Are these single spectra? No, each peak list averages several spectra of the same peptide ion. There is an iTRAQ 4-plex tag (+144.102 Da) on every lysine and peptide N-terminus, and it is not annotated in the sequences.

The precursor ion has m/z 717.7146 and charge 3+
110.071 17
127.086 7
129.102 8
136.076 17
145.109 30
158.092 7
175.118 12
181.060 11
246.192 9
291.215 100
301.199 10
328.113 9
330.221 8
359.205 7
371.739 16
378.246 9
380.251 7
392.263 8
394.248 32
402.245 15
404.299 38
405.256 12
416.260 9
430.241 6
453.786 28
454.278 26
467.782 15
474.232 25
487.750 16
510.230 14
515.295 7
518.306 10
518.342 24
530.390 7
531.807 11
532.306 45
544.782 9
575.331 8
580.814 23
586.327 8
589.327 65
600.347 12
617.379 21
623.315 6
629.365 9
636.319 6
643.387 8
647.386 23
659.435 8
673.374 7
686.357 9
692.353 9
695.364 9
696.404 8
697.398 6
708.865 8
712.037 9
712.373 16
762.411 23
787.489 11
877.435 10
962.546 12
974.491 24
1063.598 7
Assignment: IKEQFENPDDENLK (very high)
PTMs: only the fixed ones
Calculated monoisotopic mass: 2150.1221 Da
Cleavages seen: 12 of 13
Stretches of unproven order: I1-K2
Peak annotations: cleaved tag 145.11, y1 291.22, int. PDD 328.11, b3²⁺ 330.22, b4²⁺ 394.25, int. KE 402.25, y2 404.30, b5²⁺ 467.78, y7²⁺ 487.75, y3 518.34, b2 530.39, b6²⁺ 532.31, b7-NH3²⁺ 580.81, b7²⁺ 589.33, y4-H2O 629.37, y4 647.39, b3 659.44, b9-H2O²⁺ 686.36, b9²⁺ 695.36, precursor-NH3³⁺ 712.04, precursor-NH3³⁺ M+1 712.37, y5 762.41, b4 787.49, y6 877.44, y7 974.49, b6 1063.60

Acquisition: Sample organism: Plasmodium falciparum. Precursor fragmentation: HCD.